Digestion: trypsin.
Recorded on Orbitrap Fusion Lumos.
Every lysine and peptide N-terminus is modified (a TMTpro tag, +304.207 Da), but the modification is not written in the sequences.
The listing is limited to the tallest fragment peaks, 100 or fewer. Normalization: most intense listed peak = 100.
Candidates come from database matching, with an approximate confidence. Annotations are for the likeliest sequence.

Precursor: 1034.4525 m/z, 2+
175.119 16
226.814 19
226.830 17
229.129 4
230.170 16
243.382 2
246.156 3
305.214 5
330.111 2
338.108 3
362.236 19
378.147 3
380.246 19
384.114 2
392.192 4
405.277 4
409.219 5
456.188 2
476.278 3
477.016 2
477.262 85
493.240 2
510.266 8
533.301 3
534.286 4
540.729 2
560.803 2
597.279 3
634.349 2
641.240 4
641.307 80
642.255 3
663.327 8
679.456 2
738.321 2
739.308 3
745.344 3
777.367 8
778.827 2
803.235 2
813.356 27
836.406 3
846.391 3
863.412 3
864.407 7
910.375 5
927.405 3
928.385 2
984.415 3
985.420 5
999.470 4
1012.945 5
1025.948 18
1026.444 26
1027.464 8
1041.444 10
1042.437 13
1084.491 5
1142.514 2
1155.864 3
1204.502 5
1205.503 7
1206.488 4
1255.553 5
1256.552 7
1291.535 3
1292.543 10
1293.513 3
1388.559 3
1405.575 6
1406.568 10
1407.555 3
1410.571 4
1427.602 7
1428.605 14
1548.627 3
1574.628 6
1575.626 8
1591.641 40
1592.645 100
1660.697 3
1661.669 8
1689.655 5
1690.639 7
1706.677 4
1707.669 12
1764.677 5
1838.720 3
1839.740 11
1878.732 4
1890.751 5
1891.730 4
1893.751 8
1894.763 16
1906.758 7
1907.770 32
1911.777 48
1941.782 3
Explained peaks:
175.119 → y1
229.129 → y2-NH3
246.156 → y2
305.214 → intact tag
362.236 → b1
392.192 → y3-NH3
409.219 → y3
477.262 → b2
493.240 → y4-NH3
510.266 → y4
534.286 → b3
641.307 → y5
663.327 → b4
738.321 → y6-H2O
739.308 → y6-NH3
777.367 → b5
813.356 → y7
836.406 → a6
846.391 → b6-H2O
864.407 → b6
910.375 → y8-NH3
927.405 → y8
984.415 → y9
999.470 → a7
1025.948 → prec-NH3²⁺
1026.444 → prec-NH3²⁺+i
1027.464 → b7
1041.444 → y10
1084.491 → b8
1204.502 → y11
1205.503 → y11+i
1255.553 → b10
1256.552 → b10+i
1291.535 → y12
1388.559 → y13-NH3
1405.575 → y13
1406.568 → y13+i
1410.571 → b12-NH3
1427.602 → b12
1574.628 → y15-NH3
1575.626 → y15-NH3+i
1591.641 → y15
1689.655 → y16-NH3
1706.677 → y16
Leading candidate: GN[Deamidated]GENSYGGNGDMTYAR, 99%
PTMs: deamidation on N2 | Formula: C78[13C]7H127N23[15N]2O33S | Theoretical neutral mass: 2066.8924 Da | Error: -1.0 ppm | Bonds covered: 15 of 16 | Precursor neutral mass: 2066.890 Da | Residues the ladder does not order: G11-D12